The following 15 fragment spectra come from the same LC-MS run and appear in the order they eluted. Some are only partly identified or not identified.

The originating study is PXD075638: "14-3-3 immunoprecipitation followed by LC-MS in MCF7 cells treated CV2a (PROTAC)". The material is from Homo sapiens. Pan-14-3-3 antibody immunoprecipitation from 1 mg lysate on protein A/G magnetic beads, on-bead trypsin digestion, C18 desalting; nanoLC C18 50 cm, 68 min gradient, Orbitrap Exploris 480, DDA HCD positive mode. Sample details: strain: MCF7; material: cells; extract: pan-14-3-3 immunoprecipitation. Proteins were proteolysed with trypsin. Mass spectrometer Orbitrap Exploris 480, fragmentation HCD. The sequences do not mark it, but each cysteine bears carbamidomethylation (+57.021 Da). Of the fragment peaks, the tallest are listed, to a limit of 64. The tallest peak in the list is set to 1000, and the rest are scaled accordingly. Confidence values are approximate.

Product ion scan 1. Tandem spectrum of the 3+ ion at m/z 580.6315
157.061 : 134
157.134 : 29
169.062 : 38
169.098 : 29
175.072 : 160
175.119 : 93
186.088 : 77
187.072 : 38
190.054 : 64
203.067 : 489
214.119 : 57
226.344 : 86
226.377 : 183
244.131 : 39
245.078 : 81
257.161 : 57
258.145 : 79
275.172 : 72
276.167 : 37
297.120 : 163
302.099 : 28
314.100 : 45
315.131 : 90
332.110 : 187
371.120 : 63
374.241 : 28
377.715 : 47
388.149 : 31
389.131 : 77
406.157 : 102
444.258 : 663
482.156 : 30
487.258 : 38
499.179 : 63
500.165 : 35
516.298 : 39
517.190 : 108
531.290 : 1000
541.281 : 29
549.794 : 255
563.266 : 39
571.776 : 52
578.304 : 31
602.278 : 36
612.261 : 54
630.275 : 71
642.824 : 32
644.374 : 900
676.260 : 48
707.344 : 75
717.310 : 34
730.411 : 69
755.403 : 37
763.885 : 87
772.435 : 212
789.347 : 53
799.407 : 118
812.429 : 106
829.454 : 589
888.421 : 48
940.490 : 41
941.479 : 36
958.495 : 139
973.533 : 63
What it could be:
1. AAALEEHNAAMKDQLK (likely, 75%)
2. AAALEEHNAAMKDLQK (unlikely, 15%)
Two adjacent residues could be the other way round.
Measured neutral mass: 1738.873 Da
Peak labels, assuming the first:
- y14++, 799.407
- y13++, 763.885
- y12++, 707.344
- b3, 214.119
- y11++, 642.824
- y10++, 578.304
Probable second peptide in the scan: SDEGQLSPATR (2+), giving y1 175.119, b2 203.067, y2 276.167, b3 332.110, b4 389.131, y4 444.258, b5 517.190, y5 531.290, b6 630.275, y6 644.374, b7 717.310, y7 772.435, y8 829.454, y9 958.495

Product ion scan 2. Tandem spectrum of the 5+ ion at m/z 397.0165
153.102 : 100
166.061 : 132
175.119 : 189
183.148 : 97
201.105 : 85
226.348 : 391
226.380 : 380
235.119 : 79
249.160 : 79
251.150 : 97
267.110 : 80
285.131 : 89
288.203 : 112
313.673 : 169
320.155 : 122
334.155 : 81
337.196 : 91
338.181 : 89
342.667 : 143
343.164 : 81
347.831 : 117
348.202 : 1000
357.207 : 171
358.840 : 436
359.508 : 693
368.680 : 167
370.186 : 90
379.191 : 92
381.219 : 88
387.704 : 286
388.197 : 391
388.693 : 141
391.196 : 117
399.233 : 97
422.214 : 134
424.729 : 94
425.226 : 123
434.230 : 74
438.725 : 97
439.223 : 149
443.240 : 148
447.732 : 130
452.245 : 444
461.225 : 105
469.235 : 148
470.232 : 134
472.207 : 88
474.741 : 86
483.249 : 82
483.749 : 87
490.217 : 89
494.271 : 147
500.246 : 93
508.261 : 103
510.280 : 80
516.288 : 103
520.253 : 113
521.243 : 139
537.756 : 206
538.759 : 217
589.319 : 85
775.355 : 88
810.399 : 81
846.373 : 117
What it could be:
1. QHSHPPPLALGSGLHAPHK (probable, 90%)
Modifications: none
Precursor error: +1.0 ppm
Share of listed intensity explained: 19%
Species: Homo sapiens
Measured neutral mass: 1980.046 Da
Order not fixed by the main ion series: Q1-H4, G11-L14, H15-A16, P17-K19
Peak labels:
- y9++, 452.245
- b8-NH3++, 439.223
- y9-H2O++, 443.240
- b6++, 342.667
- b8++, 447.732
- b7++, 391.196
- b8-H2O++, 438.725
- b4, 490.217
- b5-H2O++, 285.131
- y3, 381.219
- b4-H2O, 472.207
- b9++ isotope, 483.749
- b9-NH3++, 474.741
- y5, 589.319
- b9++, 483.249
- b6-NH3++, 334.155

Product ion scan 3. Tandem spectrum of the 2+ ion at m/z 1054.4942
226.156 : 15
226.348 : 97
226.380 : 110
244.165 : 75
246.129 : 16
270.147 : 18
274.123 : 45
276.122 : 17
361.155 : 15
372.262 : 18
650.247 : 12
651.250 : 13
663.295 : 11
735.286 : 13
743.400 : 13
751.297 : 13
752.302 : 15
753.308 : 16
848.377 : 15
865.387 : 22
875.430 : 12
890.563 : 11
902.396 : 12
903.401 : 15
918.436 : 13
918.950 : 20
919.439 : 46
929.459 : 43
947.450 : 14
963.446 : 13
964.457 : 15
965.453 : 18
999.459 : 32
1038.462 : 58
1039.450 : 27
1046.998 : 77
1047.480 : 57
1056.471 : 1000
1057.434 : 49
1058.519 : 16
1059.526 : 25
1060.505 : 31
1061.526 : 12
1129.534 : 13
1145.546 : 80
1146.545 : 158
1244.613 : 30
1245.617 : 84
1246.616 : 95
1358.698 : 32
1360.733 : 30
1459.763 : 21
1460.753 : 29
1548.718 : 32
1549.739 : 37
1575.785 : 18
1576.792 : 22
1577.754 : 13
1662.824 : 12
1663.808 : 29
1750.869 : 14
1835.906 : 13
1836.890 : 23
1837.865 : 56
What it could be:
1. LCSSSDTLVSEGEENQKPK (probable, 90%)
Modifications: only the fixed ones
Precursor error: -0.0 ppm
Share of listed intensity explained: 12%
Species: Homo sapiens
Measured neutral mass: 2106.974 Da
Order not fixed by the main ion series: L1-C2, S4-D6, E11-E13, E14-Q16, P18-K19
Peak labels:
- y10, 1145.546
- y2, 244.165
- b2, 274.123
- y11, 1244.613
- y3, 372.262
- a2, 246.129
- y9, 1058.519
- b3, 361.155
- y2-H2O, 226.156
- b7, 751.297
- b9, 963.446
- y6, 743.400
- b6, 650.247

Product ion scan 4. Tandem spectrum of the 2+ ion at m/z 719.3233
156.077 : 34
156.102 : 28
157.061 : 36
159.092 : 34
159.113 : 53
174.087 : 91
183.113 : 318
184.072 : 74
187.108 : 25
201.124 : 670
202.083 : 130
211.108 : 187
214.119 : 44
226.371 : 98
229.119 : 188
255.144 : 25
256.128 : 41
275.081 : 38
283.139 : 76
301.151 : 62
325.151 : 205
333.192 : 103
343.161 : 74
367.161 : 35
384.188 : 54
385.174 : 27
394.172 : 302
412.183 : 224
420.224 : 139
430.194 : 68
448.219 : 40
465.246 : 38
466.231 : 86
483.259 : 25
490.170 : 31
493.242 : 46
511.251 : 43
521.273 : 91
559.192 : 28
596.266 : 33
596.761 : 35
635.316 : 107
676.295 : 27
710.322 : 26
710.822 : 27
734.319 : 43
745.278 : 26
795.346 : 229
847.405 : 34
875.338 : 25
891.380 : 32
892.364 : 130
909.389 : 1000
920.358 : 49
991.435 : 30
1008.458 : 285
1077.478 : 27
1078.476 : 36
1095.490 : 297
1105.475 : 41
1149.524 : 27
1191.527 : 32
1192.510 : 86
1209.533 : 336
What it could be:
1. EVNSVNCNTSWK (confident, 99%)
Modifications: only the fixed ones
Precursor error: -2.4 ppm
Share of listed intensity explained: 78%
Measured neutral mass: 1436.632 Da
Order not fixed by the main ion series: E1-V2, W11-K12
Peak labels:
- y7, 909.389
- a2, 201.124
- y10, 1209.533
- y9, 1095.490
- y8, 1008.458
- y6, 795.346
- b4-H2O, 412.183
- b3-H2O, 325.151
- b2, 229.119
- b2-H2O, 211.108
- y3, 420.224
- int(NS), 202.083
- y7-NH3, 892.364
- y5, 635.316
- y2, 333.192
- y4, 521.273
- int(NS-CO), 174.087
- y10-NH3, 1192.510
- int(VNS-H2O), 283.139
- b3, 343.161
- int(NS-H2O), 184.072
- b4, 430.194
- int(VNS), 301.151
- int(SV-CO), 159.113
- int(VN), 214.119
- b5-H2O, 511.251
- int(NC), 275.081
- y9-H2O isotope, 1078.476
- y10-NH3++, 596.761
- immonium W, 159.092
- y10-H2O++, 596.266
- y7-H2O, 891.380
- y10-H2O, 1191.527
- int(NCNT), 490.170
- y8-NH3, 991.435
- precursor-H2O++ isotope, 710.822
- y9-H2O, 1077.478
- precursor-H2O++, 710.322
- int(SV), 187.108

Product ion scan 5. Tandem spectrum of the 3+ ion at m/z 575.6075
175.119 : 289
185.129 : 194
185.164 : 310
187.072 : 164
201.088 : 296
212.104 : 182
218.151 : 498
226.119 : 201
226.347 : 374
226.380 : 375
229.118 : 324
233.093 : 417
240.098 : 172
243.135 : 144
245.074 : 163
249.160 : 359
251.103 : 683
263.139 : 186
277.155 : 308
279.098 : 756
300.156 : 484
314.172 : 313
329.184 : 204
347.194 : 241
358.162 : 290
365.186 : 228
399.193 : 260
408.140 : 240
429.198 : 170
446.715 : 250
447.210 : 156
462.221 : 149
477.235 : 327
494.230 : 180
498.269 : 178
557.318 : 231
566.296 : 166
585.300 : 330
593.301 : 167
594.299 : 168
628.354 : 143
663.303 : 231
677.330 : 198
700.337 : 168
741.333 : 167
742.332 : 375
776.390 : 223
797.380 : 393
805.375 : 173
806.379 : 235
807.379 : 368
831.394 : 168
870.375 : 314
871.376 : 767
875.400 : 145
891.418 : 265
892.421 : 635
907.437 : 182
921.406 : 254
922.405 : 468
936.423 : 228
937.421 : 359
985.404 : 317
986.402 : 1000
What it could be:
1. LEAAEAAGGASPDSPPER (probable, 90%)
Modifications: none
Precursor error: -0.4 ppm
Share of listed intensity explained: 10%
Species: Homo sapiens
Measured neutral mass: 1723.801 Da
Order not fixed by the main ion series: L1-E2, A4-S11, P12-D13, P15-E17
Peak labels:
- y7, 797.380
- y5, 585.300
- b3, 314.172
- y1, 175.119
- y7++, 399.193
- y4, 498.269
- b2, 243.135
Probable second peptide in the scan: YDEM[Oxidation]VESMK (2+), giving b2 279.098, y3 365.186, b3 408.140, y4 494.230, y5 593.301

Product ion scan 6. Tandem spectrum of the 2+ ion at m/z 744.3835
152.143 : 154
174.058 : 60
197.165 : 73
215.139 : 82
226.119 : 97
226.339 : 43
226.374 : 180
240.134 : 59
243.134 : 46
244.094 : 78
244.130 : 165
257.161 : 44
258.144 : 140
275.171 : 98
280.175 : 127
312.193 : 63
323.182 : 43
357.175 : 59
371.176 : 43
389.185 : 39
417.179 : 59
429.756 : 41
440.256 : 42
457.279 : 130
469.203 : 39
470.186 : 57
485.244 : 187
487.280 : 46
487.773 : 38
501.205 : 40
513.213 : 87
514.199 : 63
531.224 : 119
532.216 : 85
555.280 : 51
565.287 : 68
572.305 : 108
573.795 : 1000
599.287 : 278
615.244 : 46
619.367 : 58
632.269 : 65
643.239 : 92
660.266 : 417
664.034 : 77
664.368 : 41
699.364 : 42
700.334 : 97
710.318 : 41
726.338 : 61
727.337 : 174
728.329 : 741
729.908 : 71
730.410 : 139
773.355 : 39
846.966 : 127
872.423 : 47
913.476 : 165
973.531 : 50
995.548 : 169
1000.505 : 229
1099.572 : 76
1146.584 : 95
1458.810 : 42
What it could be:
1. GVTMVSPSTAGGPAQK (probable, 90%)
Modifications: none
Precursor error: +5.0 ppm
Share of listed intensity explained: 12%
Species: Homo sapiens
Measured neutral mass: 1486.752 Da
Order not fixed by the main ion series: G1-T3, P7-A14, Q15-K16
Peak labels:
- y11, 1000.505
- y10, 913.476
- b3, 258.144
- y2, 275.171
- y12, 1099.572
- b3-H2O, 240.134
- y2-H2O, 257.161
- b4-H2O, 371.176
- b4, 389.185

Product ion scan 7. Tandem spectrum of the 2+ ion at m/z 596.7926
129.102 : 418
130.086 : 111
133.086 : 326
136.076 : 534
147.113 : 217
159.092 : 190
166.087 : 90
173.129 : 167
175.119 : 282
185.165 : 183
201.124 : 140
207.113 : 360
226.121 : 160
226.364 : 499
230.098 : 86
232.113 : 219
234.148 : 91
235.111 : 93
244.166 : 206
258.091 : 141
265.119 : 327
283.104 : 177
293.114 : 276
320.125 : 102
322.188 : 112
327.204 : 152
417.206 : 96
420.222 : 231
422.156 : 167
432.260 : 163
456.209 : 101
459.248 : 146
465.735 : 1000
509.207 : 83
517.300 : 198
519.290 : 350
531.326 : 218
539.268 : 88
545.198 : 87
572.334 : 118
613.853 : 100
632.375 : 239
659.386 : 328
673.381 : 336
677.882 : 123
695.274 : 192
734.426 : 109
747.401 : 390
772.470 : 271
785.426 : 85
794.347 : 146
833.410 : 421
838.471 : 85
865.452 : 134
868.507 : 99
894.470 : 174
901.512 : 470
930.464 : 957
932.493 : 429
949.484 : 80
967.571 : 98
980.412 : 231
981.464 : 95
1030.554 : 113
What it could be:
1. GGFPCTLHFR with an M+1 precursor (probable, 90%)
Modifications: only the fixed ones
Share of listed intensity explained: 25%
Measured neutral mass: 1191.571 Da (M+1 peak)
Order not fixed by the main ion series: none
Peak labels:
- y7++, 465.735
- y7, 930.464
- y6, 833.410
- y5, 673.381
- y1, 175.119
- y3, 459.248
- y4, 572.334
- y2, 322.188
- y6++, 417.206
- y8++, 539.268
Probable second peptide in the scan: YEELQVTVGR (2+), giving b2 293.114, b3 422.156, y4 432.260, y5 531.326, y6 659.386, y7 772.470, y8 901.512, y9 1030.554

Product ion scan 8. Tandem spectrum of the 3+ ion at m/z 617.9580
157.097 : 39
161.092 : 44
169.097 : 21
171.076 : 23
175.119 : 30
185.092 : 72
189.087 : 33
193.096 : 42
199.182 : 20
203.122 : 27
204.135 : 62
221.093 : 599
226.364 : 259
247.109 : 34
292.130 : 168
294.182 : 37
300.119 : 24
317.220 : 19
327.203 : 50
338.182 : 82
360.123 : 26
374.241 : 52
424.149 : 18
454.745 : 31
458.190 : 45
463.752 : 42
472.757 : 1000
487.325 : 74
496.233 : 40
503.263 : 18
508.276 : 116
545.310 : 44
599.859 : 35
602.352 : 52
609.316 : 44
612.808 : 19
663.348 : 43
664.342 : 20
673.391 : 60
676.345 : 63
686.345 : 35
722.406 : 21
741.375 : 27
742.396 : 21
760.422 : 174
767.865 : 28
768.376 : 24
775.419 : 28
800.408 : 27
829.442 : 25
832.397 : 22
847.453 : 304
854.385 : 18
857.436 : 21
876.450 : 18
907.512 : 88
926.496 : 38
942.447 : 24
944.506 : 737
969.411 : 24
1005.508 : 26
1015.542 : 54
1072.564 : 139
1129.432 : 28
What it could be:
1. TSEYFSLSHHPLDYR (probable, 90%)
Modifications: none
Precursor error: -3.6 ppm
Share of listed intensity explained: 7%
Species: Homo sapiens
Measured neutral mass: 1850.852 Da
Order not fixed by the main ion series: T1-S2, E3-Y4, S6-H9, P11-D13
Peak labels:
- y2, 338.182
- a2, 161.092
- y5, 663.348
- y11++, 686.345
- b2, 189.087
- y1, 175.119
- y6, 800.408
- b3-H2O, 300.119
- b2-H2O, 171.076
- y13++, 832.397
- y10++, 612.808
Probable second peptide in the scan: YGAPSSADLGLGK (2+), giving y2 204.135, b2 221.093, b3 292.130, y3 317.220, y4 374.241, y5 487.325, y6 602.352, y7 673.391, y8 760.422, y9 847.453, y10 944.506, y11 1015.542, y12 1072.564

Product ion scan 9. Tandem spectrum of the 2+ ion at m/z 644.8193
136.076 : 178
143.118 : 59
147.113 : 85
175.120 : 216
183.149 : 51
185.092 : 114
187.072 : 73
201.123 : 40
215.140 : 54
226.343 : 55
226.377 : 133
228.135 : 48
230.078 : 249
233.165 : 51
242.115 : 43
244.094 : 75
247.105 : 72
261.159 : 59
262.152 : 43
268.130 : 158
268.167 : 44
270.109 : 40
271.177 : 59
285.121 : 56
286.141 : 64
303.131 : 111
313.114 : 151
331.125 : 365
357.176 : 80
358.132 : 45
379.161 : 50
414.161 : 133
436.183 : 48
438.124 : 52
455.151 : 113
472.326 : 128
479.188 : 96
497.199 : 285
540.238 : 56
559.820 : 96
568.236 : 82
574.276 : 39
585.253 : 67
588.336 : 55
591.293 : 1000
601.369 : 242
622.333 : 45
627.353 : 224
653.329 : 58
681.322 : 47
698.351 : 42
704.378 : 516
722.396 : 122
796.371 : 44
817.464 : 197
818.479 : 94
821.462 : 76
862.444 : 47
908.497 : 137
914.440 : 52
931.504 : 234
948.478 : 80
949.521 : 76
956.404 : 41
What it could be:
1. GGDQNLLPTMSR (confident, 99%)
Modifications: none
Precursor error: -0.1 ppm
Share of listed intensity explained: 37%
Species: Homo sapiens
Measured neutral mass: 1287.624 Da
Order not fixed by the main ion series: G1-D3, P8-M10
Peak labels:
- y5, 591.293
- y6, 704.378
- b3, 230.078
- y8, 931.504
- y1, 175.120
- y7, 817.464
- b5-NH3, 455.151
- b6-NH3, 568.236
- b7-NH3, 681.322
- b4, 358.132
- y2, 262.152
- b7, 698.351

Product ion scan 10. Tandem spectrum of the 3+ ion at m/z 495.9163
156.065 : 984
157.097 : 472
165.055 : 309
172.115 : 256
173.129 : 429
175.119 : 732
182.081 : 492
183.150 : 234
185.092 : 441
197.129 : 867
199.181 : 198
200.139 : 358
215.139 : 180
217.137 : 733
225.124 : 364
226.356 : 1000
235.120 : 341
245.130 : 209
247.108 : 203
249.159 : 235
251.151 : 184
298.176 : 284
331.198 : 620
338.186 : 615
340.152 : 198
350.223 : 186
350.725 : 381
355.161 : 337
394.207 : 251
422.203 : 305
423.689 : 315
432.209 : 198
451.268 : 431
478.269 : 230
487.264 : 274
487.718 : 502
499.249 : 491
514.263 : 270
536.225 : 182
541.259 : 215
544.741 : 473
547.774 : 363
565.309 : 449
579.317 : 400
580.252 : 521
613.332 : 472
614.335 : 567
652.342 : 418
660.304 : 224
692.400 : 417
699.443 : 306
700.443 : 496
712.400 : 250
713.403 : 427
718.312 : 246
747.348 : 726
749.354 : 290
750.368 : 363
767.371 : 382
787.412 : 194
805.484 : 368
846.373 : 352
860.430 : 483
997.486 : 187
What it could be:
1. MLFPHISPCEVR (confident, 99%)
Modifications: only the fixed ones
Precursor error: +0.2 ppm
Share of listed intensity explained: 18%
Species: Homo sapiens
Measured neutral mass: 1484.727 Da
Order not fixed by the main ion series: M1-L2, P8-V11
Peak labels:
- a2, 217.137
- y1, 175.119
- y6, 747.348
- y8++, 499.249
- y7, 860.430
- y9++, 547.774
- y7-NH3++, 422.203
- y5, 660.304
- b2, 245.130
- y8, 997.486
Probable second peptide in the scan: REDLVVAPAGITLK (3+), giving b4 514.263, b5 613.332, y7 699.443, b6 712.400

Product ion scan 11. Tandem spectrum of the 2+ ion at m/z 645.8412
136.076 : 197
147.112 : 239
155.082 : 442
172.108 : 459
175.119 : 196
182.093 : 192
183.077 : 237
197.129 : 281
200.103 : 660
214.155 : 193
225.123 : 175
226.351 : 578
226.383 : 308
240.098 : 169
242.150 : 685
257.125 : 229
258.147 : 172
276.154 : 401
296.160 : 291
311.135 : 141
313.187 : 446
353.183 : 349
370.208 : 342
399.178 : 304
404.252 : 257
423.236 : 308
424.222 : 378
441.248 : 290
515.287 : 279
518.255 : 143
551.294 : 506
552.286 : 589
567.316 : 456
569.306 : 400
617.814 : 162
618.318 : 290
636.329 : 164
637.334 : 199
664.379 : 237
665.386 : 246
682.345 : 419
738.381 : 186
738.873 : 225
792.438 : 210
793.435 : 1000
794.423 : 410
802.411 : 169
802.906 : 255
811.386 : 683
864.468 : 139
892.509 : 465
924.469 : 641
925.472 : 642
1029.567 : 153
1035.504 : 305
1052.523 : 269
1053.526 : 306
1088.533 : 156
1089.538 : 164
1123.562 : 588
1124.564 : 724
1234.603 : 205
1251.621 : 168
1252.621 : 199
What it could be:
1. FNHVSFWVVR (probable, 90%)
Modifications: none
Precursor error: +0.7 ppm
Share of listed intensity explained: 12%
Species: Homo sapiens
Measured neutral mass: 1289.668 Da
Order not fixed by the main ion series: F1-N2, S5-V9
Peak labels:
- y6, 793.435
- y7, 892.509
- b3, 399.178
- y8++, 515.287
- precursor-NH3++, 637.334
- y1, 175.119
- y8, 1029.567

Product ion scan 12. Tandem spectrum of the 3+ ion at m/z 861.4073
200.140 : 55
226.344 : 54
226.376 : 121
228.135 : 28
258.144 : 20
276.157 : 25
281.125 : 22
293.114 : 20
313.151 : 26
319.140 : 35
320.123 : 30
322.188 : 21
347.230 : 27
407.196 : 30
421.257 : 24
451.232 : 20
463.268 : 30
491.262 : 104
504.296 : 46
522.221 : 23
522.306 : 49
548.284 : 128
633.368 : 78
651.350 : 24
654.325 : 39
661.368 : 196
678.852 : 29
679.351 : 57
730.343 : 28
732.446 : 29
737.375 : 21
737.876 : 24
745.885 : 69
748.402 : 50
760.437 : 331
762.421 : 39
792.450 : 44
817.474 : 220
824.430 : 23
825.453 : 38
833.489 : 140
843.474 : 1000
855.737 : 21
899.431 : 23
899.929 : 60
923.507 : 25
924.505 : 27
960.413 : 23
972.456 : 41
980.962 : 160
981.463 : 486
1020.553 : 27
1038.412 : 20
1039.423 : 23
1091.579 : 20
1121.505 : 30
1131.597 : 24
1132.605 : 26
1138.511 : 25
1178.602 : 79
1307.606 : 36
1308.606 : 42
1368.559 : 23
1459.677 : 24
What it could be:
1. NLLGTHLGHSAIYNMCHLMEDR (possible, 60%)
Measured neutral mass: 2581.200 Da
Peak labels:
- a2, 200.140
- y19++, 1121.505
- b2, 228.135
- b20-NH3++, 1138.511
- b14-NH3++, 737.876
- y7, 960.413
- y10, 1368.559
- precursor-NH3+++, 855.737
- b14-H2O++, 737.375

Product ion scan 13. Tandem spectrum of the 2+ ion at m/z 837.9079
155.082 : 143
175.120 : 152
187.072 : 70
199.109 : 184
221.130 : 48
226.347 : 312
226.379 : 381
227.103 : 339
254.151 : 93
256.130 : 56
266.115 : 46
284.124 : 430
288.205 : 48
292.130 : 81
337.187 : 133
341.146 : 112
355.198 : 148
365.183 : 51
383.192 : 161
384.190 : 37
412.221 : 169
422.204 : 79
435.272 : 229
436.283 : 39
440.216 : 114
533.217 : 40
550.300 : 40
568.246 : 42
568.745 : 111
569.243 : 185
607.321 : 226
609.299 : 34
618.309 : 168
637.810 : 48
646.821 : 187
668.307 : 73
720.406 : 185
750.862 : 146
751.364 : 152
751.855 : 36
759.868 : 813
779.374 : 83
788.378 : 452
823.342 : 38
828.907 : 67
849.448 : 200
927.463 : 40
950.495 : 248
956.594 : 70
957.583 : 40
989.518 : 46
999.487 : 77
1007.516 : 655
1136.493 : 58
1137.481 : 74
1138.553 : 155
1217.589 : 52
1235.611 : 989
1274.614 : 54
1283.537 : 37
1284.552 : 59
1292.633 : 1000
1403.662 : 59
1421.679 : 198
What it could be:
1. VGPEGPMGTELGDFLR (probable, 90%)
Modifications: none
Precursor error: -4.2 ppm
Share of listed intensity explained: 83%
Species: Homo sapiens
Measured neutral mass: 1673.801 Da
Order not fixed by the main ion series: none
Peak labels:
- y12, 1292.633
- y11, 1235.611
- y14++, 759.868
- y9, 1007.516
- y15++, 788.378
- int(GPE), 284.124
- int(PE), 227.103
- y8, 950.495
- y3, 435.272
- y5, 607.321
- y7, 849.448
- y13, 1421.679
- y12++, 646.821
- int(PEGPMG), 569.243
- y6, 720.406
- int(PE-CO), 199.109
- a5, 412.221
- y11++, 618.309
- b4, 383.192
- y10, 1138.553
- y14-H2O++ isotope, 751.364
- y1, 175.120
- a4, 355.198
- y14-H2O++, 750.862
- int(GP), 155.082
- b5, 440.216
- int(GPEG), 341.146
- b3, 254.151
- y15-H2O++, 779.374
- b5-H2O, 422.204
- b7, 668.307
- int(EG), 187.072
- precursor-H2O++, 828.907
- y13-H2O, 1403.662
- y12-H2O, 1274.614
- y11-H2O, 1217.589
- b4-H2O, 365.183
- y12-H2O++, 637.810
- y2, 288.205
- int(GPE-H2O), 266.115
- y4, 550.300
- y11-H2O++, 609.299

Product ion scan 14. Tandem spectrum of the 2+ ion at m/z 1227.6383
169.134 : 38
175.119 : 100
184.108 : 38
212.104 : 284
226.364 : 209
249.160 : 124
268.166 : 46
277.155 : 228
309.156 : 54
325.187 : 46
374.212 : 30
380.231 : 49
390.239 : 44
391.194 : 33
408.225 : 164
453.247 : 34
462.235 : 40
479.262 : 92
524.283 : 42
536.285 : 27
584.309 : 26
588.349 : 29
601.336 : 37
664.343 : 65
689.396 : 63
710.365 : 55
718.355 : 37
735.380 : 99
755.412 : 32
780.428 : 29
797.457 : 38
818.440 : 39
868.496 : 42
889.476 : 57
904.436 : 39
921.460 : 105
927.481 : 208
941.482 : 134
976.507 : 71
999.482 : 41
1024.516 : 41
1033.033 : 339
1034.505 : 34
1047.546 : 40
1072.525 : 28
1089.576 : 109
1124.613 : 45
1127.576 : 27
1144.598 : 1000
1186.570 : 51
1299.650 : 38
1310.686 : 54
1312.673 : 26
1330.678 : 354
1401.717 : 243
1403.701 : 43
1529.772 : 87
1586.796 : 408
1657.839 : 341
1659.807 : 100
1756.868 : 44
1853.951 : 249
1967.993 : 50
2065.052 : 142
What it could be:
1. YLLPNPVAGQAWPASAETSNLVR (confident, 99%)
Modifications: none
Precursor error: -3.4 ppm
Share of listed intensity explained: 80%
Species: Homo sapiens
Measured neutral mass: 2453.262 Da
Order not fixed by the main ion series: Y1-L2, P6-V7, S19-V22
Peak labels:
- y11, 1144.598
- y15, 1586.796
- y12, 1330.678
- y16, 1657.839
- y20++, 1033.033
- int(PN), 212.104
- y18, 1853.951
- y13, 1401.717
- b2, 277.155
- y18++, 927.481
- int(PNPV), 408.225
- y20, 2065.052
- a2, 249.160
- y21++, 1089.576
- y1, 175.119
- int(PNPVA), 479.262
- y14, 1529.772
- y9, 976.507
- y6, 689.396
- y8, 889.476
- b12, 1310.686
- int(PNP), 309.156
- y19, 1967.993
- int(LPN), 325.187
- int(PVA), 268.166
- b11, 1124.613
- b3, 390.239
- b8, 868.496
- int(PVAGQA), 524.283
- y20-NH3++, 1024.516
- y10, 1047.546
- y7, 818.440
- int(PN-CO), 184.108
- b7, 797.457
- b5, 601.336
- int(PVAGQ), 453.247
- y5, 588.349
- b7-NH3, 780.428
- y11-NH3, 1127.576
- int(PNPVAG), 536.285
- y12-H2O, 1312.673
- b5-NH3, 584.309

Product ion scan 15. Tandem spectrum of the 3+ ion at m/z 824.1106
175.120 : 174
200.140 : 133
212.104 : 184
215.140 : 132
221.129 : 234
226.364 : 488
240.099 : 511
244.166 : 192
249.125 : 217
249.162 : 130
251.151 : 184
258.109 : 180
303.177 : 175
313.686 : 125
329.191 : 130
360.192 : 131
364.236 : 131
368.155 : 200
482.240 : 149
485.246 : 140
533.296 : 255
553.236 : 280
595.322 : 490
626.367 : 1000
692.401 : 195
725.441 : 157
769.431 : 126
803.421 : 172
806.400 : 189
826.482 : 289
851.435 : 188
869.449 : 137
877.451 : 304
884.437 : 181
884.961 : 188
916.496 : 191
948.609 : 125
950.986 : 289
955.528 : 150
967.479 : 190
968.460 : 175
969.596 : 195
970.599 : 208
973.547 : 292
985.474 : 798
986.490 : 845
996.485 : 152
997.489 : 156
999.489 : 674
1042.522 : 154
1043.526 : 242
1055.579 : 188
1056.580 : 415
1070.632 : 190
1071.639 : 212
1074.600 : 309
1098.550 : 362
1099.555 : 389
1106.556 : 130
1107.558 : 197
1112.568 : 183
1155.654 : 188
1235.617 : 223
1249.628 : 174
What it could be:
1. HSSGILPTFQTNLTFTVPISPGR (probable, 90%)
Modifications: none
Precursor error: +3.4 ppm
Share of listed intensity explained: 23%
Species: Homo sapiens
Measured neutral mass: 2469.310 Da
Order not fixed by the main ion series: H1-I5, P7-L13, P18-S20, P21-G22
Peak labels:
- y6, 626.367
- b6, 595.322
- y10-H2O, 1056.580
- y10, 1074.600
- y9, 973.547
- y8, 826.482
- y1, 175.120
- y7, 725.441
- y9-H2O, 955.528
- b5, 482.240
- y3, 329.191
- y6++, 313.686